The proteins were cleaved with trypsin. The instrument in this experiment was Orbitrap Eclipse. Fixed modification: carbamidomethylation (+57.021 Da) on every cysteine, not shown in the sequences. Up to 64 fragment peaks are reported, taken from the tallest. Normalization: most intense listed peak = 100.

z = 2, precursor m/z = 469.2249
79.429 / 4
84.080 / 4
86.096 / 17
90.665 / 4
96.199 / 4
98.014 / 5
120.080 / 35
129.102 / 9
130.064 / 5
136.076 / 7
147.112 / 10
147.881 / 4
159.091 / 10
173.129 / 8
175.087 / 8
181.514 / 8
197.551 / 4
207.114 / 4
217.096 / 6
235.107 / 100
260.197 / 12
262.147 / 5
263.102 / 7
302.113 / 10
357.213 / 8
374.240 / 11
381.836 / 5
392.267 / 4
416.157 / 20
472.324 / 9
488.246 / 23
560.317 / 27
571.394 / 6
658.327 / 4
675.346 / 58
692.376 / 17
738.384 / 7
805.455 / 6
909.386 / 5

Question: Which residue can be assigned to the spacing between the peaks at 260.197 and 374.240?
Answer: The separation is 114.043, consistent with asparagine (N) at residue mass 114.043.

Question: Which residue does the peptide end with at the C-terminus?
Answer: Lysine (K).

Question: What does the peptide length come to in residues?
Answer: Length: 7 residues.

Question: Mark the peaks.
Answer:
y1: 147.112
y2: 260.197
y3: 374.240
y4: 560.317
y5: 675.346
b2: 263.102
y1-18: 129.102
y3-17: 357.213
a2: 235.107
internal DW: 302.113
internal DWN: 416.157
imm(K-17): 84.080
imm(L/I): 86.096
imm(F): 120.080
imm(W): 159.091

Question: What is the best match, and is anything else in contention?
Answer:
1. DFDWNLK, probability 99%

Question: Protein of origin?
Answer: MAM and LDL-receptor class A domain-containing protein 1 (MALRD1, Q5VYJ5), residues 1323 to 1329; it is shared, with other genes numbering 2.